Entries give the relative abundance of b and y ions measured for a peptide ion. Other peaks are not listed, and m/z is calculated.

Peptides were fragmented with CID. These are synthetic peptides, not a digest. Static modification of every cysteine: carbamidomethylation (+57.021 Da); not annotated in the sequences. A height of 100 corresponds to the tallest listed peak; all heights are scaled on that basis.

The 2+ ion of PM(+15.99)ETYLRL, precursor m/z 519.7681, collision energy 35
245.0954	26% = b2
282.6788	2% = y4++
288.2030	9% = y2
374.1380	13% = b3
397.7240	3% = y6++
401.2871	15% = y3
454.2207	46% = b7++
471.2417	11% = y7++
475.1857	11% = b4
564.3504	19% = y4
638.2490	4% = b5
665.3981	48% = y5
751.3331	4% = b6
794.4407	100% = y6
941.4761	22% = y7

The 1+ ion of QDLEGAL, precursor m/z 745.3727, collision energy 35
244.0928	6% = b2
260.1605	3% = y3
357.1768	16% = b3
389.2031	8% = y4
486.2195	49% = b4
502.2871	11% = y5
543.2409	13% = b5
614.2780	100% = b6
617.3141	9% = y6

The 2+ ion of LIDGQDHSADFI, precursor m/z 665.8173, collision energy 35
227.1754	9% = b2
279.1703	20% = y2
342.2024	6% = b3
394.1973	3% = y3
495.2198	1% = y9++
527.2824	21% = b5
552.2664	6% = y5
600.2700	100% = b11++
609.2753	6% = y11++
642.3093	11% = b6
689.3253	5% = y6
779.3682	5% = b7
804.3522	9% = y7
866.4003	3% = b8
932.4108	2% = y8
937.4374	22% = b9
989.4323	16% = y9
1052.4644	59% = b10
1104.4592	73% = y10
1199.5327	24% = b11
1217.5433	2% = y11

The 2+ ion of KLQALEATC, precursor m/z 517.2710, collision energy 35
179.0485	35% = y1
242.1863	2% = b2
280.0962	28% = y2
351.1333	23% = y3
370.2449	12% = b3
428.2504	4% = b8++
441.2820	8% = b4
480.1759	78% = y4
554.3661	100% = b5
593.2599	8% = y5
664.2971	15% = y6
683.4086	40% = b6
754.4457	34% = b7
792.3557	4% = y7
855.4935	66% = b8

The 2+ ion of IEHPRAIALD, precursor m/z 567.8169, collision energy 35
243.1339	4% = b2
247.1288	6% = y2
318.1660	3% = y3
329.6978	2% = y6++
352.6956	3% = b6++
378.2242	3% = y7++
380.1928	50% = b3
409.2376	9% = b7++
431.2500	4% = y4
444.7561	55% = b8++
446.7536	100% = y8++
477.2456	16% = b4
501.2982	79% = b9++
502.2871	42% = y5
511.2749	14% = y9++
633.3467	7% = b5
658.3882	8% = y6
704.3839	10% = b6
755.4410	84% = y7
817.4679	20% = b7
888.5050	26% = b8
892.4999	18% = y8
1001.5891	3% = b9
1021.5425	1% = y9

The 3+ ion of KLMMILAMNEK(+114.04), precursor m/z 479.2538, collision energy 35
187.1170	2% = b3++
242.1863	2% = b2
252.6243	3% = y3++
261.1557	31% = y1
309.1793	13% = b5++
318.1445	35% = y4++
353.6631	44% = y5++
365.7213	71% = b6++
373.2268	10% = b3
390.1983	16% = y2
401.2399	100% = b7++
410.2051	50% = y6++
466.7471	31% = y7++
504.2673	73% = b4
523.7816	14% = b9++
532.2674	6% = y8++
588.3029	46% = b10++
597.7876	10% = y9++
617.3513	99% = b5
635.2817	67% = y4
654.3297	6% = y10++
706.3188	59% = y5
730.4354	55% = b6
801.4725	33% = b7
819.4029	12% = y6
932.5130	4% = b8

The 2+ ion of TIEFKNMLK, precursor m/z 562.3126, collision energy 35
215.1390	20% = b2
260.1969	8% = y2
310.1761	1% = b5++
317.1913	2% = y5++
344.1816	11% = b3
390.7255	5% = y6++
391.2374	6% = y3
432.7178	4% = b7++
455.2468	29% = y7++
489.2599	6% = b8++
491.2500	8% = b4
505.2803	19% = y4
511.7888	12% = y8++
619.3450	4% = b5
633.3752	16% = y5
733.3879	4% = b6
780.4437	45% = y6
864.4284	14% = b7
909.4863	100% = y7
977.5125	19% = b8
1022.5703	2% = y8

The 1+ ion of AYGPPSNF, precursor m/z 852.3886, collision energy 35
280.1292	1% = y2
367.1612	1% = y3
389.1819	2% = b4
464.2140	10% = y4
561.2667	73% = y5
573.2667	10% = b6
618.2882	100% = y6
687.3097	29% = b7
781.3515	4% = y7

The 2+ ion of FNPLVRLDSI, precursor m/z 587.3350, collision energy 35
219.1339	3% = y2
262.1186	21% = b2
456.7793	100% = y8++
472.2554	6% = b4
478.2716	3% = b8++
513.8007	6% = y9++
521.7877	11% = b9++
571.3239	6% = b5
603.3461	14% = y5
702.4145	13% = y6
727.4250	4% = b6
815.4985	10% = y7
840.5090	3% = b7
912.5513	76% = y8
955.5359	8% = b8
1026.5942	1% = y9
1042.5680	1% = b9

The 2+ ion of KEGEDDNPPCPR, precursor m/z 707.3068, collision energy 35
258.1448	3% = b2
272.1717	7% = y2
432.2024	3% = y3
444.2089	3% = b4
529.2551	16% = y4
559.2358	18% = b5
626.3079	100% = y5
643.2593	6% = y11++
674.2628	55% = b6
740.3508	92% = y6
788.3057	26% = b7
855.3777	33% = y7
885.3585	5% = b8
970.4047	18% = y8
982.4113	1% = b9
1099.4473	3% = y9
1142.4419	9% = b10
1156.4688	33% = y10
1285.5114	23% = y11